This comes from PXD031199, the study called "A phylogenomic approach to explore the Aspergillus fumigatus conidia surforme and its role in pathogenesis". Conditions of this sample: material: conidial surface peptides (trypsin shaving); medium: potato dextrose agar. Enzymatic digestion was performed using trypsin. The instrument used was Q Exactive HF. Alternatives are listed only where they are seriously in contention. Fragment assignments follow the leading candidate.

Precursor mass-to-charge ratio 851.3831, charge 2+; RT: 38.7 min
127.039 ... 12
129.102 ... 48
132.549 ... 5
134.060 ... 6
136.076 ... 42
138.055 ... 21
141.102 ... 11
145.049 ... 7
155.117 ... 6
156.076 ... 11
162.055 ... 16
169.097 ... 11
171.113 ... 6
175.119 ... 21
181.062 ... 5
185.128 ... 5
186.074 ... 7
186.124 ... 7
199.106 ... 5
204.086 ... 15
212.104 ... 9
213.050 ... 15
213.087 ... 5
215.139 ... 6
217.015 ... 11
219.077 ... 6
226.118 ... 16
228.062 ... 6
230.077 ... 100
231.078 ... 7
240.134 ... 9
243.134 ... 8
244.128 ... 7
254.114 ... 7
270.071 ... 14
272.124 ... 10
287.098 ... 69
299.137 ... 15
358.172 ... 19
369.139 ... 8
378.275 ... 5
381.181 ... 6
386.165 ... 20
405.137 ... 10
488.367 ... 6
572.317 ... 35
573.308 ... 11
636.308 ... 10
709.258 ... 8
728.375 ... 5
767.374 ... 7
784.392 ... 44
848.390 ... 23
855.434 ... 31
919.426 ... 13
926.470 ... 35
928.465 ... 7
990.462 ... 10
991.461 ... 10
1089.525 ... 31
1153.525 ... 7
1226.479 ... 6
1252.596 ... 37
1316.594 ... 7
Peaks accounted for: 175.119 (y1+); 636.308 (y5+); 848.390 (y7+); 919.426 (y8+); 990.462 (y9+); 1153.525 (y10+); 1316.594 (y11+); 230.077 (b2+); 287.098 (b3+); 386.165 (b4+); 784.392 (y7-CH4SO+); 855.434 (y8-CH4SO+); 926.470 (y9-CH4SO+); 1089.525 (y10-CH4SO+); 1252.596 (y11-CH4SO+); 213.050 (b2-NH3+); 270.071 (b3-NH3+); 369.139 (b4-NH3+); 358.172 (a4+); 240.134 (int(AAP)); 272.124 (int(DGV)); 136.076 (imm. Y); 231.078 (b2+ 13C); 991.461 (y9+ 13C)
Likeliest peptide: NDGVYYAAPDSM[Oxidation]VQR [secure, 99%]
Chemical formula: C72H108N20O26S
Error: +3.1 ppm
Bond coverage: 9 of 14
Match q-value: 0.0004
Neutral mass: 1700.752 Da
Order not shown by the fragments: N1-D2, P9-D10, S11-Q14